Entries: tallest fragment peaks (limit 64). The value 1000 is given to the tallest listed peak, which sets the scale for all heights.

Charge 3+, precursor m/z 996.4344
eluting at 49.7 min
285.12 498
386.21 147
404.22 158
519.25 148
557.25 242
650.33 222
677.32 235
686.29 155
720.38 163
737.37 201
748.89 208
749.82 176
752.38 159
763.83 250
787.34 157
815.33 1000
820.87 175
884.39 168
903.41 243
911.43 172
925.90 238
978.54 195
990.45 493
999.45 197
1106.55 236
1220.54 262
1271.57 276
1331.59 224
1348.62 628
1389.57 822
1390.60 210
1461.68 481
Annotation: y3+ 404.22, y4+ 519.25, y6+ 677.32, y8+ 903.41, y9+ 990.45, y11+ 1220.54, y12+ 1348.62, y13+ 1461.68, b7+ 557.25, b8+ 686.29, b9+ 815.33, b14+ 1389.57, b15++ 763.83, b17++ 884.39, b19++ 999.45, y3-H2O+ 386.21, y12-NH3+ 1331.59, b18-H2O++ 925.90, a9+ 787.34
Match: RGGGGGDEEPGEYQHIQTESPESADEQK
Est. probability: 90%
Bonds covered: 12 of 27 | Protein: A-kinase anchor protein 12 (Akap12, Q9WTQ5) | Position in protein: 521-548 | Organism: Mus musculus | Neutral mass: 2986.281 Da

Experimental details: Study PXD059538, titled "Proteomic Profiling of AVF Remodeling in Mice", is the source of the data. Organism(s): Mus musculus. Recorded for this sample: material: inferior vena cava tissue; time: postoperative day 7. Peptides were generated by digestion with trypsin. The spectra were recorded on Q Exactive HF.